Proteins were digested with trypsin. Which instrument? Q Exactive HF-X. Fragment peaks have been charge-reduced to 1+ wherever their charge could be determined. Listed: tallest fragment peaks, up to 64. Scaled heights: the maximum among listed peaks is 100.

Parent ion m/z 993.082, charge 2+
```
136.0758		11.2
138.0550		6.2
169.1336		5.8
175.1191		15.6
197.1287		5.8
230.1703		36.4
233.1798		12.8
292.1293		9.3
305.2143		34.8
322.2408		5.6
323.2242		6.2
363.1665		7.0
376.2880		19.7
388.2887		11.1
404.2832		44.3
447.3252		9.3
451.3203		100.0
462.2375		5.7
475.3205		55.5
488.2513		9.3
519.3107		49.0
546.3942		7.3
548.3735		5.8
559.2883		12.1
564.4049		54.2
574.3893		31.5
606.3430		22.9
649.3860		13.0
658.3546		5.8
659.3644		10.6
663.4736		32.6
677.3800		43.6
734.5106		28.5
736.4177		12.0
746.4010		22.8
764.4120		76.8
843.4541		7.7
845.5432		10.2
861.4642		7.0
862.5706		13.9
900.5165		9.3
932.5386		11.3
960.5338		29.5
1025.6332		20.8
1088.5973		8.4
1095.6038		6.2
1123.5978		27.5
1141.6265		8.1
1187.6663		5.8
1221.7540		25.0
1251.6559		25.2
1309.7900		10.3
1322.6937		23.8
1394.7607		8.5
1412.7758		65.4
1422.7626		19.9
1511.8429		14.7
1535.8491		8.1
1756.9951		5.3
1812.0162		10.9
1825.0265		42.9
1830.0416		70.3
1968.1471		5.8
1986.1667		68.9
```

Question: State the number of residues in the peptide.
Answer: It contains 13 residues.

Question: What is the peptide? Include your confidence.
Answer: [+304.2071]-VDSASPVYQAVIK[+304.2071]
Probability: 0.99

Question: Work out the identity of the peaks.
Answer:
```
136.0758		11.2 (immonium Y)
138.0550		6.2 (unassigned)
169.1336		5.8 (int(PV-CO))
175.1191		15.6 (unassigned)
197.1287		5.8 (int(PV))
230.1703		36.4 (unassigned)
233.1798		12.8 (unassigned)
292.1293		9.3 (int(YQ))
305.2143		34.8 (intact tag)
322.2408		5.6 (unassigned)
323.2242		6.2 (unassigned)
363.1665		7.0 (int(YQA))
376.2880		19.7 (a1+)
388.2887		11.1 (unassigned)
404.2832		44.3 (b1+)
447.3252		9.3 (unassigned)
451.3203		100.0 (y1+)
462.2375		5.7 (int(VYQA))
475.3205		55.5 (unassigned)
488.2513		9.3 (int(PVYQ))
519.3107		49.0 (b2+)
546.3942		7.3 (y2-H2O+)
548.3735		5.8 (unassigned)
559.2883		12.1 (int(PVYQA))
564.4049		54.2 (y2+)
574.3893		31.5 (unassigned)
606.3430		22.9 (b3+)
649.3860		13.0 (a4+)
658.3546		5.8 (int(PVYQAV))
659.3644		10.6 (b4-H2O+)
663.4736		32.6 (y3+)
677.3800		43.6 (b4+)
734.5106		28.5 (y4+)
736.4177		12.0 (a5+)
746.4010		22.8 (b5-H2O+)
764.4120		76.8 (b5+)
843.4541		7.7 (b6-H2O+)
845.5432		10.2 (y5-NH3+)
861.4642		7.0 (b6+)
862.5706		13.9 (y5+)
900.5165		9.3 (unassigned)
932.5386		11.3 (a7+)
960.5338		29.5 (b7+)
1025.6332		20.8 (y6+)
1088.5973		8.4 (unassigned)
1095.6038		6.2 (a8+)
1123.5978		27.5 (b8+)
1141.6265		8.1 (unassigned)
1187.6663		5.8 (unassigned)
1221.7540		25.0 (y8+)
1251.6559		25.2 (b9+)
1309.7900		10.3 (unassigned)
1322.6937		23.8 (b10+)
1394.7607		8.5 (unassigned)
1412.7758		65.4 (unassigned)
1422.7626		19.9 (unassigned)
1511.8429		14.7 (unassigned)
1535.8491		8.1 (unassigned)
1756.9951		5.3 (unassigned)
1812.0162		10.9 (unassigned)
1825.0265		42.9 (unassigned)
1830.0416		70.3 (unassigned)
1968.1471		5.8 (unassigned)
1986.1667		68.9 (unassigned)
```

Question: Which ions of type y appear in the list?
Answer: y1, y2, y3, y4, y5, y6 and y8.

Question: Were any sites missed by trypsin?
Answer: No missed sites.